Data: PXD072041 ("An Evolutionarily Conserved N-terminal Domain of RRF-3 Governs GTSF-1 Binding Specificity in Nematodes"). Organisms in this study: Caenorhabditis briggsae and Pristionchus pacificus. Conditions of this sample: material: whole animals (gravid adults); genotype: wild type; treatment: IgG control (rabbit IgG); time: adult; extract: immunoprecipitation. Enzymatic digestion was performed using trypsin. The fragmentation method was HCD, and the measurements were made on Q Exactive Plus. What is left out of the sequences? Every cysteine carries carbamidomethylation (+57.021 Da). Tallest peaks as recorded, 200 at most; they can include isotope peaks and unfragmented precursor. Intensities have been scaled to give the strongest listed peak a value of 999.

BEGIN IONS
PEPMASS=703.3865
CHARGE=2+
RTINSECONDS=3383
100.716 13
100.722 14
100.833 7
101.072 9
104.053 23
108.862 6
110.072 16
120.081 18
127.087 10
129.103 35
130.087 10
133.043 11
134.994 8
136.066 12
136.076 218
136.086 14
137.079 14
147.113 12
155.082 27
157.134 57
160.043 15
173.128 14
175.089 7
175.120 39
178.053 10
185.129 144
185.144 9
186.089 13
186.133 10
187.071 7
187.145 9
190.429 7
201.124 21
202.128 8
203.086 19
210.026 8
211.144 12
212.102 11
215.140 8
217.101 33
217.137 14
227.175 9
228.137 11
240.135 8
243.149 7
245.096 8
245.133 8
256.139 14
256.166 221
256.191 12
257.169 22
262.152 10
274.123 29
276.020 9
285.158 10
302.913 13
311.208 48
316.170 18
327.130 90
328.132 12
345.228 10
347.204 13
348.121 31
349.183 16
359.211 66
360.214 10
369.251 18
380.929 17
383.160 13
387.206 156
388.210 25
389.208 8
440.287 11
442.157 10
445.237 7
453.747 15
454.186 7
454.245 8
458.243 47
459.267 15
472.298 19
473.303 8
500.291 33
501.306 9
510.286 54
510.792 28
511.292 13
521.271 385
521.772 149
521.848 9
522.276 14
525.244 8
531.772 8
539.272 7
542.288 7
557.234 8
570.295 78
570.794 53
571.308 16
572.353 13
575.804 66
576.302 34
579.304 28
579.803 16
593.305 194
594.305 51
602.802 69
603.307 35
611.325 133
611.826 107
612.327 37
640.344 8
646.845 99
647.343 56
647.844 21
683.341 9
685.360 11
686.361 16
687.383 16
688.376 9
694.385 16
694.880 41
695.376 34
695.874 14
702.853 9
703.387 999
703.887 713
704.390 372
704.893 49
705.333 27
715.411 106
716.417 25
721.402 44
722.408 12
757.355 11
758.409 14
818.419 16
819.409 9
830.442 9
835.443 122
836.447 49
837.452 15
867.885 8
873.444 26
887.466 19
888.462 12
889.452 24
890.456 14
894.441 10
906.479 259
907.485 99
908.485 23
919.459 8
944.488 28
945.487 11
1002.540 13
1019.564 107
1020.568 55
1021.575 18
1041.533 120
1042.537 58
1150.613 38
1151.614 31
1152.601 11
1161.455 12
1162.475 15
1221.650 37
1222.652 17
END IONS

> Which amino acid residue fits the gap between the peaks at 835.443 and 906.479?
With a residue mass of 71.037, alanine (A) matches the gap of 71.036.

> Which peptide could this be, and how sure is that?
IAAMIANKPFSSR
Estimated probability: 99%

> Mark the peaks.
104.053 [Imm-M] | 120.081 [Imm-F] | 157.134 [a2] | 175.089 [int(AM-CO)] | 175.120 [y1] | 185.129 [b2] | 186.089 [int(AN)] | 186.133 [b2 isotope] | 203.086 [int(AM)] | 217.137 [int(MI-CO)] | 245.133 [int(MI)] | 256.166 [b3] | 257.169 [b3 isotope] | 262.152 [y2] | 274.123 [int(AAM)] | 316.170 [int(AMI)] | 349.183 [y3] | 359.211 [a4] | 360.214 [a4 isotope] | 387.206 [b4] | 388.210 [b4 isotope] | 453.747 [y8(2+)] | 454.245 [y8(2+) isotope] | 472.298 [a5] | 473.303 [a5 isotope] | 500.291 [b5] | 510.286 [y9(2+)] | 510.792 [y9(2+) isotope] | 511.292 [y9(2+) 2nd isotope] | 575.804 [y10(2+)] | 576.302 [y10(2+) isotope] | 593.305 [y5] | 594.305 [y5 isotope] | 611.325 [y11(2+)] | 611.826 [y11(2+) isotope] | 612.327 [y11(2+) 2nd isotope] | 646.845 [y12(2+)] | 647.343 [y12(2+) isotope] | 647.844 [y12(2+) 2nd isotope] | 694.385 [precursor-H2O(2+)] | 703.387 [precursor(2+)] | 703.887 [precursor(2+) isotope] | 704.390 [precursor(2+) 2nd isotope] | 704.893 [precursor(2+) 3rd isotope] | 721.402 [y6] | 722.408 [y6 isotope] | 818.419 [y7-NH3] | 835.443 [y7] | 836.447 [y7 isotope] | 837.452 [y7 2nd isotope] | 889.452 [y8-NH3] | 890.456 [y8-NH3 isotope] | 906.479 [y8] | 907.485 [y8 isotope] | 908.485 [y8 2nd isotope] | 1002.540 [y9-NH3] | 1019.564 [y9] | 1020.568 [y9 isotope] | 1021.575 [y9 2nd isotope] | 1150.613 [y10] | 1151.614 [y10 isotope] | 1221.650 [y11] | 1222.652 [y11 isotope]

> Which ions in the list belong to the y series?
y1, y2, y3, y5, y6, y7, y8, y9, y10, y11 and y12.

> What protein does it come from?
glucuronosyltransferase (WBGene00092700, A0A2A6CVU3, Pristionchus pacificus), residues 942 to 954.

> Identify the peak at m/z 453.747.
m/z 453.747 is identified as y8(2+), representing the last 8 residues (ANKPFSSR), charge 2+.